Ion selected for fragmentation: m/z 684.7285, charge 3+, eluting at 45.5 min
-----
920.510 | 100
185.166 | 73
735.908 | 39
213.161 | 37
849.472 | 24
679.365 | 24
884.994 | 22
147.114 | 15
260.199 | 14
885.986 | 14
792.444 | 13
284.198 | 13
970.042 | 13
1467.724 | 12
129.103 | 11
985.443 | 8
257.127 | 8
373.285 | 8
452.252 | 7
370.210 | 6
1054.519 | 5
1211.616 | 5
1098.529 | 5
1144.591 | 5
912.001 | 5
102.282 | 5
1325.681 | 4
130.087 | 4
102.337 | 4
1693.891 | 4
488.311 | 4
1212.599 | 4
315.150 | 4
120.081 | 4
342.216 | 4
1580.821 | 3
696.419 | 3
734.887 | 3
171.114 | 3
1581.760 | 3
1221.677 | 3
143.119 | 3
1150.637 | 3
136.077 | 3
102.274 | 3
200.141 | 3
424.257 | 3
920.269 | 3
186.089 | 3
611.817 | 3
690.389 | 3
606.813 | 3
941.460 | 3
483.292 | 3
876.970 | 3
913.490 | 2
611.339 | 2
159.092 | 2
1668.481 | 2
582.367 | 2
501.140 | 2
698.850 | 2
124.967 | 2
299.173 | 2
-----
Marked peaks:
  147.114 y1+
  260.199 y2+
  373.285 y3+
  488.311 y4+
  690.389 y6+
  1144.591 y10+
  679.365 y12++
  735.908 y13++
  792.444 y14++
  849.472 y15++
  884.994 y16++
  920.510 y17++
  970.042 y18++
  213.161 b2+
  284.198 b3+
  582.367 b6+
  129.103 y1-H2O+
  130.087 y1-NH3+
  912.001 y17-NH3++
  452.252 b5-NH3+
  185.166 a2+
  143.119 VA-CO internal
  171.114 VA internal
  186.089 AN internal
  257.127 AAN internal
  299.173 ANI internal
  370.210 AANI internal
What it could be:
1. LVAANILGRPVEEAMN(+0.98)ILK: 99%
Elemental formula: C91H158N24O27S
Theoretical neutral mass: 2051.1449 Da
Precursor error: +9.1 ppm
Matched intensity: 76%
Cleavages seen: 13 of 18
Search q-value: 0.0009

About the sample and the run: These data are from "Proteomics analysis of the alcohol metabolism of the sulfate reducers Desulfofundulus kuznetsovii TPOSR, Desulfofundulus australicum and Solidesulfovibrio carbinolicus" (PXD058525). The sample: material: cells; genotype: wild type; treatment: electron donor: methanol; dose: 20 mM; medium: sulfate basal medium with cobalt and vitamin B12; time: mid-exponential phase. Enzyme used for proteolysis: trypsin. The peptide ions were fragmented by HCD; the mass spectrometer was Orbitrap Exploris 480.